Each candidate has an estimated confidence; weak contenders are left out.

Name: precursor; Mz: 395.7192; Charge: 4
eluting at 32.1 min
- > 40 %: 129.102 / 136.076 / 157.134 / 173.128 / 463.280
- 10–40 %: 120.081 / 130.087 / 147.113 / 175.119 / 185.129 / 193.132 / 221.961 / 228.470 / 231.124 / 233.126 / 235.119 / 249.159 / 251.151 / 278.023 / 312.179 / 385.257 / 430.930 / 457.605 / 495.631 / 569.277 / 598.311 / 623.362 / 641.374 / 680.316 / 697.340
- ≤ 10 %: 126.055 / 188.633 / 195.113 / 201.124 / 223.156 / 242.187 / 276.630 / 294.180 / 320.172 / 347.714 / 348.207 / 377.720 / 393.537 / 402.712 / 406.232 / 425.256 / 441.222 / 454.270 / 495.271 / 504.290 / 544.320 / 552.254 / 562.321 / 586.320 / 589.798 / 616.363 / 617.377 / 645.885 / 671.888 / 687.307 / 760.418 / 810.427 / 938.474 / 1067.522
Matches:
1) ALSIKEQLQQEHR	99%
Modified residues: none | Theoretical neutral mass: 1578.8478 Da | Backbone bonds with an ion: 10 of 12 | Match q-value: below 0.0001 | Protein match: Max dimerization protein 4 (MXD4, Q14582) | Position in protein: 112-124 | Precursor neutral mass: 1578.848 Da | Order taken from the database: A1-L2, S3-I4
Labelled peaks: a2 (157.13) | y1 (175.12) | b2 (185.13) | y4-NH3 2+ (276.63) | y2 (312.18) | y3 (441.22) | y4-NH3 (552.25) | y4 (569.28) | y9-NH3 2+ (589.80) | y9 2+ (598.31) | y5-NH3 (680.32) | y5 (697.34) | y6 (810.43) | y7 (938.47) | y8 (1067.52)

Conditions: Origin (species): Homo sapiens. Recorded for this sample: strain: HEK-293T; material: nuclear extract; extract: mNeonGreen-Trap immunoprecipitation. Protease for the digest: trypsin. Mass spectrometer: Orbitrap Exploris 480. Fragmentation method: HCD.